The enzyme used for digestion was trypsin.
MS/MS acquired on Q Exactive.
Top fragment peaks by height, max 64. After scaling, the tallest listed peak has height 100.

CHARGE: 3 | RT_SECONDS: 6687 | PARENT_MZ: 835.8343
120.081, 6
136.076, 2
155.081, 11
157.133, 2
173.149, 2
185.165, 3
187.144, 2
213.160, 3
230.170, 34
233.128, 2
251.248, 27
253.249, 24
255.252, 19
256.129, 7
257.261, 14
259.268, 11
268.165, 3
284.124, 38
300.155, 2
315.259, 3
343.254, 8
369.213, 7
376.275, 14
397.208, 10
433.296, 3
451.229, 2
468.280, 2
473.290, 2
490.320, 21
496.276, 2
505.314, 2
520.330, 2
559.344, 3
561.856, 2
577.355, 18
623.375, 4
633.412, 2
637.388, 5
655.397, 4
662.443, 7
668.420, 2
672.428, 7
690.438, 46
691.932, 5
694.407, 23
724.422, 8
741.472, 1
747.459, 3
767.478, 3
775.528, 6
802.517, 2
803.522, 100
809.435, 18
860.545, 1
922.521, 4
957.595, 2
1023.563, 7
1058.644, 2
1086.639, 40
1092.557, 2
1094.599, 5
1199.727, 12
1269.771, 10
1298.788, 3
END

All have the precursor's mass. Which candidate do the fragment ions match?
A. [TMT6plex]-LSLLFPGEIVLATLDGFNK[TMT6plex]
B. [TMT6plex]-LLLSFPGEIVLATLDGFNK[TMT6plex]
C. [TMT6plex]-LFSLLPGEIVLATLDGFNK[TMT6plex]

[TMT6plex]-LFSLLPGEIVLATLDGFNK[TMT6plex], option C. b and y ions with a match: 14 for A, 14 for B and 16 for C.

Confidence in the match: 99%
Annotation: 120.081 -> imm(F), 155.081 -> int. PG, 185.165 -> int. IV-CO, 213.160 -> int. IV, 230.170 -> intact tag, 268.165 -> int. LPG, 284.124 -> int. PGE, 300.155 -> int. GEI, 315.259 -> a(1), 343.254 -> b(1), 376.275 -> y(1), 397.208 -> int. LPGE, 473.290 -> y(2)-NH3, 490.320 -> b(2), 496.276 -> int. PGEIV, 559.344 -> b(3)-H2O, 577.355 -> b(3), 637.388 -> y(3), 662.443 -> a(4), 672.428 -> b(4)-H2O, 690.438 -> b(4), 694.407 -> y(4), 775.528 -> a(5), 803.522 -> b(5), 809.435 -> y(5), 922.521 -> y(6), 957.595 -> b(7), 1023.563 -> y(7), 1058.644 -> a(8), 1086.639 -> b(8), 1094.599 -> y(8), 1199.727 -> b(9), 1298.788 -> b(10)